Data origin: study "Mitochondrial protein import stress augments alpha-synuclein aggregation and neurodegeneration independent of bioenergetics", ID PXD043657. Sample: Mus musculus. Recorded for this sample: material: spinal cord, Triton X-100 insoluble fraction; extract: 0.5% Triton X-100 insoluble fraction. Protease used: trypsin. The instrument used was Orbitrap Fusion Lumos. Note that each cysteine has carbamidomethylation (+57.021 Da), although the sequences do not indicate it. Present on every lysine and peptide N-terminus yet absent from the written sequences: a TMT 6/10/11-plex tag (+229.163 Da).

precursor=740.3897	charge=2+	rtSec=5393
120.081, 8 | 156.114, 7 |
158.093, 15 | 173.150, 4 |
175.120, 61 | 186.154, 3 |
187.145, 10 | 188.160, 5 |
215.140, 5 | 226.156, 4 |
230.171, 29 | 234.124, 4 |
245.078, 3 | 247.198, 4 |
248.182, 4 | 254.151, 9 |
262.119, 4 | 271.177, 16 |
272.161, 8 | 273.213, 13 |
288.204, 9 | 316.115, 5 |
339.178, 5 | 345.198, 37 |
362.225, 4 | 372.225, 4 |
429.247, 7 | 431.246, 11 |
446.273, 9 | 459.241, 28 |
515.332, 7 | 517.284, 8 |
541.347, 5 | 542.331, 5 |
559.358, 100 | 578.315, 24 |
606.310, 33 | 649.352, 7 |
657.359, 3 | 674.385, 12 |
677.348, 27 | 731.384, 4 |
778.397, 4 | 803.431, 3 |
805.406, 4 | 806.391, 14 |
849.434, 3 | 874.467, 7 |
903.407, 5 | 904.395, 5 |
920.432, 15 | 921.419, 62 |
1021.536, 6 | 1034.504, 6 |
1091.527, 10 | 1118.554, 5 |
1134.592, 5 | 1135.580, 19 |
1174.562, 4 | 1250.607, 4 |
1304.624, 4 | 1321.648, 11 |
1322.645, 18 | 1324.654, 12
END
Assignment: DNFAQ[Deamidated]DLGTLR
Match probability: 99%
PTMs: deamidation on Q5
Elemental formula: C61[13C]4H103N16[15N]O22
Bond coverage: 10 of 10
From protein: Glial fibrillary acidic protein (Gfap, P03995)
Location: 139-149
Organism: Mus musculus
Precursor neutral mass: 1478.765 Da
Residues whose order the peaks leave open: none
Annotated peaks: 175.12: y1, 288.20: y2, 446.27: y4, 559.36: y5, 674.39: y6, 803.43: y7, 874.47: y8, 1021.54: y9, 1135.58: y10, 345.20: b1, 459.24: b2, 606.31: b3, 677.35: b4, 806.39: b5, 921.42: b6, 1034.50: b7, 1091.53: b8, 158.09: y1-NH3, 271.18: y2-NH3, 372.23: y3-NH3, 429.25: y4-NH3, 541.35: y5-H2O, 542.33: y5-NH3, 657.36: y6-NH3, 1118.55: y10-NH3, 903.41: b6-H2O, 904.40: b6-NH3, 1174.56: b9-H2O, 431.25: a2, 578.32: a3, 649.35: a4, 778.40: a5, 731.38: precursor-H2O^2, 187.15: int. TL-CO, 215.14: int. TL, 234.12: int. NF-CO, 245.08: int. Q[Deamidated]D, 254.15: int. LGT-H2O, 262.12: int. NF, 272.16: int. LGT, 316.12: int. AQ[Deamidated]D, 120.08: imm. F, 230.17: whole tag